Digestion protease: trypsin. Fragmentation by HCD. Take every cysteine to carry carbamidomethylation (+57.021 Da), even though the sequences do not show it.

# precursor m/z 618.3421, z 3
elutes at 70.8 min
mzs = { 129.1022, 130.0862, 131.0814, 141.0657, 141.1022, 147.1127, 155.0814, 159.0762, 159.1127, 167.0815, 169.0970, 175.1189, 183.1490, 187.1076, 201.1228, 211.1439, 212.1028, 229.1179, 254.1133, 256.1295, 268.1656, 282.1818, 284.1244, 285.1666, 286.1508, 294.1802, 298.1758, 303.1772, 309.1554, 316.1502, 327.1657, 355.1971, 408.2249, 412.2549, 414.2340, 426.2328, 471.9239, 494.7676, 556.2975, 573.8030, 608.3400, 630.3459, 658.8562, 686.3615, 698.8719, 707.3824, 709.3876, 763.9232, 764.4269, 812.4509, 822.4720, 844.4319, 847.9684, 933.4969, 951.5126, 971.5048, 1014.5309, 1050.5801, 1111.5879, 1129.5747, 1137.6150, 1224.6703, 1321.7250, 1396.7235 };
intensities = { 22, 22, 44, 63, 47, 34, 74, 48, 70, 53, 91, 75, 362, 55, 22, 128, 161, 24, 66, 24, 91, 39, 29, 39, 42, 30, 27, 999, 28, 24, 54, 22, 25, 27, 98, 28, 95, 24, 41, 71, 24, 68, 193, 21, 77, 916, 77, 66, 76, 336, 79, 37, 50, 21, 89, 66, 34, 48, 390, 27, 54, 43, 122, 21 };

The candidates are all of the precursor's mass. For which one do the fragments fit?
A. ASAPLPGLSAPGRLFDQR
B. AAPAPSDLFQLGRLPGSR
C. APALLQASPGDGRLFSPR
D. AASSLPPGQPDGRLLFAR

(A)
Ion matches (b and y): 12 for A, 3 for B, 2 for C and 2 for D.

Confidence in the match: 99%
Annotated peaks: a2+ (131.0814), b2-H2O+ (141.0657), internal AP-CO (141.1022), internal PG (155.0814), b2+ (159.0762), internal AP (169.0970), y1+ (175.1189), internal PL-CO (183.1490), internal LS (201.1228), internal PL (211.1439), b3-H2O+ (212.1028), internal SAP (256.1295), internal LPG (268.1656), internal APL (282.1818), y2-H2O+ (285.1666), y2-NH3+ (286.1508), y2+ (303.1772), b4-H2O+ (309.1554), b4+ (327.1657), internal PGLS (355.1971), internal PGLSA (426.2328), y8++ (494.7676), y10++ (573.8030), y11++ (630.3459), y12++ (658.8562), internal PGRLFD (686.3615), y13-NH3++ (698.8719), y13++ (707.3824), y14++ (763.9232), y14++ isotope (764.4269), y15++ (812.4509), y16++ (847.9684), y8-NH3+ (971.5048), y10-NH3+ (1129.5747), y13-NH3+ (1396.7235)